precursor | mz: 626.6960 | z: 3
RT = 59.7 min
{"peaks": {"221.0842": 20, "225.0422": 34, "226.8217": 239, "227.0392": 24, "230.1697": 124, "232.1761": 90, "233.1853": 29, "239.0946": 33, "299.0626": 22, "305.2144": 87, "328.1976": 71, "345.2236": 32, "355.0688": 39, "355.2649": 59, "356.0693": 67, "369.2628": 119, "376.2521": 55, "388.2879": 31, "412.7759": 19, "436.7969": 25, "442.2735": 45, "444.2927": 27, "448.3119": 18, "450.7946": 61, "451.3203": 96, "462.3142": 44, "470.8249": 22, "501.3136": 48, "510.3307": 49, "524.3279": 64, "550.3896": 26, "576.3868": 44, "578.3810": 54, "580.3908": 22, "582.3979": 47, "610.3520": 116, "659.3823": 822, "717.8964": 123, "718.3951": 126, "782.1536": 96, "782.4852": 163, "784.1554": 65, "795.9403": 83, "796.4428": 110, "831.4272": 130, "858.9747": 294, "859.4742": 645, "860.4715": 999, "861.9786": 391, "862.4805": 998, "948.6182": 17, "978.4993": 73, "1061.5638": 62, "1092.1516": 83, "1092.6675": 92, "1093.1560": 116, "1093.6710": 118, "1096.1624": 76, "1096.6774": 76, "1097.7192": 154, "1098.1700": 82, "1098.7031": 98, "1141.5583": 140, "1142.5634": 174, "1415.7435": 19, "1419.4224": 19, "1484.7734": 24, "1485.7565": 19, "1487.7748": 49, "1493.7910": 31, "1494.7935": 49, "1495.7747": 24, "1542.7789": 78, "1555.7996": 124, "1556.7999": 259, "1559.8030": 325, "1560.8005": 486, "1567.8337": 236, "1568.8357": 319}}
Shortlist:
* (tmtpro)-K(tmtpro)YFGDGTGVGLR (very strong)
Modifications: a TMTpro tag on the N-terminus and a TMTpro tag on K1
Calculated mass: 1877.0656 Da
Intensity explained: 23%
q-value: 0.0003
Observed mass: 1877.066 Da
Annotation:
* 305.2144 = intact tag
* 328.1976 = y3-NH3
* 345.2236 = y3
* 369.2628 = b1^2+
* 444.2927 = y4
* 450.7946 = b2^2+
* 501.3136 = y5
* 524.3279 = b3^2+
* 610.3520 = b5^2+
* 659.3823 = y7
* 717.8964 = b8^2+
* 718.3951 = b8^2+ isotope
* 795.9403 = b10^2+
* 796.4428 = b10^2+ isotope
* 831.4272 = y9
* 978.4993 = y10
* 1141.5583 = y11
* 1142.5634 = y11 isotope

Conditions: Protease for the digest: trypsin. Measured on Orbitrap Fusion Lumos.